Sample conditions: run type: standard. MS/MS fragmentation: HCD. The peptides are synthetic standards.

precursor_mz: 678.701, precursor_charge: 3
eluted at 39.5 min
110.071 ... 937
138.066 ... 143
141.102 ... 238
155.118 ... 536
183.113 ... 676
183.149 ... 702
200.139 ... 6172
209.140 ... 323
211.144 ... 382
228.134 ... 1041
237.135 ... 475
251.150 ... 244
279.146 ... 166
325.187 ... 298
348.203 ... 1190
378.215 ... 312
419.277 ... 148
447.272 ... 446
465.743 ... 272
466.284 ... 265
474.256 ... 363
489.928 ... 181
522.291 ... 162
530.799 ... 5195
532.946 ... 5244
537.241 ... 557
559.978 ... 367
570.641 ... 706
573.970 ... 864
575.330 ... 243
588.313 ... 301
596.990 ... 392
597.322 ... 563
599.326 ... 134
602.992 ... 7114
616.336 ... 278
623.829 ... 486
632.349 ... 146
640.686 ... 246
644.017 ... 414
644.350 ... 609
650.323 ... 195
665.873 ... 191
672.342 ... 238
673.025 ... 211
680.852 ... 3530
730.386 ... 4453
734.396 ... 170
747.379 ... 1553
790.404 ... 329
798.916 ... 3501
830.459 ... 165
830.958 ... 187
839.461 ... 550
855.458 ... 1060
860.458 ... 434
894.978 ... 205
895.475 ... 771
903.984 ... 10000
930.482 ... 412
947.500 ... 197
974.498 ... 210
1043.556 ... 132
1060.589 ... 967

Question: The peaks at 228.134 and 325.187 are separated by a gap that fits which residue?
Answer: The distance between the peaks is 97.053, which fits the residue mass of proline (P), 97.053.

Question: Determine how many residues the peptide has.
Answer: Length: 18 residues.

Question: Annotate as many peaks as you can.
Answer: y8 = 947.500 | y8++ = 474.256 | y9 +L = 1060.589 | y9++ = 530.799 | y10++ +D = 588.313 | y11++ +A = 623.829 | y12++ +N = 680.852 | y13++ +V = 730.386 | y14++ +H = 798.916 | y15++ +L = 855.458 | y15+++ = 570.641 | y16++ +P = 903.984 | y16+++ = 602.992 | y17+++ +I = 640.686 | b2 +NI = 228.134 | b3 +P = 325.187 | b5 +LH = 575.330 | b9 = 974.498 | y5-NH3 = 599.326 | y8-NH3 = 930.482 | y8-NH3++ = 465.743 | y9-NH3 = 1043.556 | y12-NH3++ = 672.342 | y14-NH3++ = 790.404 | y16-H2O++ = 894.978 | y16-NH3++ = 895.475 | a2 = 200.139 | prec-NH3+++ = 673.025 | int. IP-CO = 183.149 | int. HV-CO = 209.140 | int. IP = 211.144 | int. HV = 237.135 | int. LH = 251.150 | int. PLH = 348.203 | int. PLHV = 447.272 | int. PLHVNA = 632.349 | int. PSFGRV = 644.350 | immonium H = 110.071

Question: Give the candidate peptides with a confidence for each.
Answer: NIPLHVNADLPSFGRVRE, probability 99%